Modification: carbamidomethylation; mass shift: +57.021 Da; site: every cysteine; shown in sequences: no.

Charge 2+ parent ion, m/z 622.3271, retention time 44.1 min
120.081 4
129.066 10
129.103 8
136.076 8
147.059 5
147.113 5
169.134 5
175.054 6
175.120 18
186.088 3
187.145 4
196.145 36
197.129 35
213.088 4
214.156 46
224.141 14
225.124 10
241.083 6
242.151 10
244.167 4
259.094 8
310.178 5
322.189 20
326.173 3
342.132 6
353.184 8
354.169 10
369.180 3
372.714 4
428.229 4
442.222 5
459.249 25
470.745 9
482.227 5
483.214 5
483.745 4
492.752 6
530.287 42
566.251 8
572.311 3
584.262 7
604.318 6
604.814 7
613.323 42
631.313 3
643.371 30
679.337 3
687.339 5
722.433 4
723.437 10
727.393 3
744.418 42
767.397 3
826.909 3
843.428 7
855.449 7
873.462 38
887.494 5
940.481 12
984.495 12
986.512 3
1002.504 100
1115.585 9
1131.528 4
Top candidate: QIEETLAHFR (firm)
PTMs: none
Molecular formula: C55H86N16O17
Intensity explained: 69%
Protein match: hexokinase (HK1, A0A6J2DCL2)
Location: 487-496
Observed mass: 1242.640 Da
Labelled peaks:
| m/z | ion |
|---|---|
| 120.08 | immonium F |
| 175.12 | y1 |
| 214.16 | a2 |
| 224.14 | b2-H2O |
| 225.12 | b2-NH3 |
| 241.08 | internal EE-H2O |
| 242.15 | b2 |
| 259.09 | internal EE |
| 322.19 | y2 |
| 353.18 | b3-H2O |
| 354.17 | b3-NH3 |
| 372.71 | y6^2 |
| 428.23 | y7-H2O^2 |
| 442.22 | y3-NH3 |
| 459.25 | y3 |
| 482.23 | b4-H2O |
| 483.21 | b4-NH3 |
| 492.75 | y8-H2O^2 |
| 530.29 | y4 |
| 584.26 | b5-NH3 |
| 613.32 | precursor-H2O^2 |
| 643.37 | y5 |
| 727.39 | y6-NH3 |
| 744.42 | y6 |
| 767.40 | b7-H2O |
| 855.45 | y7-H2O |
| 873.46 | y7 |
| 984.50 | y8-H2O |
| 1002.50 | y8 |
| 1115.59 | y9 |

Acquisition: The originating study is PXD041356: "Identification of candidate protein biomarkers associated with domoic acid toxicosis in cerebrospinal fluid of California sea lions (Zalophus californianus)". Biological source: Zalophus californianus. Proteomics of cerebrospinal fluid from stranded California sea lions to find candidate biomarkers of domoic acid toxicosis. Animals were grouped as acute toxicosis (n=8), chronic toxicosis (n=19) or no toxicosis (n=13), with 40 post-mortem CSF samples analysed label-free. The sample: material: cerebrospinal fluid; setting: stranded animals in rehabilitation, collected post-mortem. Proteolysis: trypsin. MS instrument: Orbitrap Fusion Lumos.